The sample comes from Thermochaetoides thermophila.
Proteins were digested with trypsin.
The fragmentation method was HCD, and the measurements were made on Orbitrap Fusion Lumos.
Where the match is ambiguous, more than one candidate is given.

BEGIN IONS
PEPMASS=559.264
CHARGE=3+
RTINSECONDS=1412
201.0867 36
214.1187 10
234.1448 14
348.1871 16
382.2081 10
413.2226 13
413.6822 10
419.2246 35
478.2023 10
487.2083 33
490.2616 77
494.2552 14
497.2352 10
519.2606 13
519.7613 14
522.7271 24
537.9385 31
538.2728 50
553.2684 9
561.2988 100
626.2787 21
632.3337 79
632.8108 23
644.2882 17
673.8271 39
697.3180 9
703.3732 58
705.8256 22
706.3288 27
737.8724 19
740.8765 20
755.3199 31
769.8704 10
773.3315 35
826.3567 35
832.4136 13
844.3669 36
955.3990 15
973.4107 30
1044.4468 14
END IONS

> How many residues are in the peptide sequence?
Residue count: 17.

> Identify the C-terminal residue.
K (lysine).

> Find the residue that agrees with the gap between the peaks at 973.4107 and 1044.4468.
Subtraction gives 71.0361, which matches the residue mass of alanine (A) (71.0371).

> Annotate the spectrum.
234.1448 y2, 348.1871 y3, 419.2246 y4, 490.2616 y5, 561.2988 y6, 632.3337 y7, 703.3732 y8, 832.4136 y9, 201.0867 b2, 644.2882 b6, 773.3315 b7, 844.3669 b8, 973.4107 b9, 487.2083 b9++, 1044.4468 b10, 522.7271 b10++, 382.2081 b4-H2O, 497.2352 b5-H2O, 626.2787 b6-H2O, 755.3199 b7-H2O, 826.3567 b8-H2O, 413.6822 b8-H2O++, 955.3990 b9-H2O, 478.2023 b9-H2O++, 214.1187 internal AAA

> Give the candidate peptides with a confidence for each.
{"EAKADEEAEAAAAANSK": "99%"}

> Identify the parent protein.
Early meiotic induction protein 1 (CTHT_0007440, G0RYP7, Chaetomium thermophilum), residues 64 to 80.

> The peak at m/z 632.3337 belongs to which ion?
The peak at m/z 632.3337 comes from y7, that is, the last 7 residues (AAAANSK), charge 1+.

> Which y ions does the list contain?
y2, y3, y4, y5, y6, y7, y8 and y9.